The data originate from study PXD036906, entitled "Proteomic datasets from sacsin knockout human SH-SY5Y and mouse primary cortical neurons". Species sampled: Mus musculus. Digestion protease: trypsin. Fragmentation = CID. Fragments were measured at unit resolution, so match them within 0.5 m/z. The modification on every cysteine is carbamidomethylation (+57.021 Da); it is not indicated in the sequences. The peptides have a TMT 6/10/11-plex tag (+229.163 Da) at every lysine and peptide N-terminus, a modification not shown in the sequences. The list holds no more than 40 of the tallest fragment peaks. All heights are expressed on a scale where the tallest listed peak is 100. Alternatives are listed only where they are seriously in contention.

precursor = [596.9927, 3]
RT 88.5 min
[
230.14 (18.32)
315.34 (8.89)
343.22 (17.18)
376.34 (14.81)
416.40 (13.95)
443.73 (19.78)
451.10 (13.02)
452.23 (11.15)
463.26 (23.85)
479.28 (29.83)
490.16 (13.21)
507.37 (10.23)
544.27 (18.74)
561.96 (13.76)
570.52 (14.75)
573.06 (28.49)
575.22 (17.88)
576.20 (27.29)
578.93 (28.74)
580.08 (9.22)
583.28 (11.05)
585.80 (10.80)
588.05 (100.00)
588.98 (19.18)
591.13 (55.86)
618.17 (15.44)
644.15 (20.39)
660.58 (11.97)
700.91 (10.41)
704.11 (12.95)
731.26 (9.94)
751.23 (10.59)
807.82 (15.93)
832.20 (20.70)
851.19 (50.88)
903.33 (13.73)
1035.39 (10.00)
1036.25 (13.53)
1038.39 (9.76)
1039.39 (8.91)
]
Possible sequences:
  VSLDNQAMLHYIR	high
Mods: only the fixed ones; Molecular formula: C76[13C]4H130N21[15N]O22S; Calculated monoisotopic mass: 1787.9555 Da; Precursor error: +0.4 ppm; Share of listed intensity explained: 46%; Protein: Protein CLEC16A (Clec16a, Q80U30); Location: 200-212; Organism: Mus musculus; Residues whose order the peaks leave open: S2-D4, N5-Q6, M8-L9
Assignments: 451.10 y3, 588.05 y4, 832.20 y6, 903.33 y7, 573.06 y9++, 731.26 y12++, 644.15 b4, 443.73 b6++, 479.28 b7++, 751.23 b11++, 807.82 b12++, 591.13 p-H2O+++, 588.98 y4 13C